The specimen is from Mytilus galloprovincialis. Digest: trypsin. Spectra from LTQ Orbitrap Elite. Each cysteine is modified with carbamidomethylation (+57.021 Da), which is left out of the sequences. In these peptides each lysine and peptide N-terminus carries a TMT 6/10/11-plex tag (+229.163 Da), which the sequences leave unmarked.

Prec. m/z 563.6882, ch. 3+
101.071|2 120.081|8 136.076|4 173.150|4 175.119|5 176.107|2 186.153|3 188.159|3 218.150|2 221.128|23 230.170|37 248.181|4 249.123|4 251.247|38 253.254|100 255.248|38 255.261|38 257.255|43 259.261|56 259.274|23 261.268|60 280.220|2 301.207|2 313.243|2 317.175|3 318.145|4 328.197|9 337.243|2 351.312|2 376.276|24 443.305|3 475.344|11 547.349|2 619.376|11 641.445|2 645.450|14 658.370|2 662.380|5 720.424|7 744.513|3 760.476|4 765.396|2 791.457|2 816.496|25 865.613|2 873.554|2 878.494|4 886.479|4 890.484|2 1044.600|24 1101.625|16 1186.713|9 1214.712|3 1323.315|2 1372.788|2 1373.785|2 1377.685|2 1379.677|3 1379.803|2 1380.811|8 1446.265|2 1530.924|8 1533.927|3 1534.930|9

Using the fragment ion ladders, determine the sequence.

Precursor m/z 563.6882 at 3+ works out to 1688.043 Da neutral mass.

Reading the y ions from the C-terminus, with water plus a proton (19.018) as the start:
y1 376.276: +357.258 = K(+229.16)
y2 475.344: +99.068 = V
y4 645.450: +170.106 = possibly A + V, or G + L/I (order not shown)
y5 760.476: +115.026 = D
y6 873.554: +113.078 = L/I
Between the last y ion and the whole peptide (MH+): 815.50 = residues left unassigned

b-ion ladder, read starting at the N-terminus, from a single proton (1.007):
b? 816.496: +815.489 = residues left unassigned
b? 1044.600: +228.104 = possibly D + L/I, or E + V, or M + P, or N + N (order not shown)
b? 1101.625: +57.025 = G
b? 1214.712: +113.087 = L/I
MH+ minus water minus the last b ion: 456.33 = possibly K(+229.16) + V (order not shown)

Result: {815.489}LDGLVK, incomplete where a mass is shown. L = Leu or Ile.

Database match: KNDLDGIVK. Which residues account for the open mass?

815.489: [+229.1629]-K[+229.1629]ND, 815.491 by calculation
Peptide mass: 1688.044 Da (calculated).

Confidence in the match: confident, 99%
Fragment annotation: 230.170: intact tag, 816.496: b3, 376.276: y1, 1044.600: b5, 1101.625: b6, 645.450: y4, 475.344: y2, 1186.713: a7, 760.476: y5, 1214.712: b7, 873.554: y6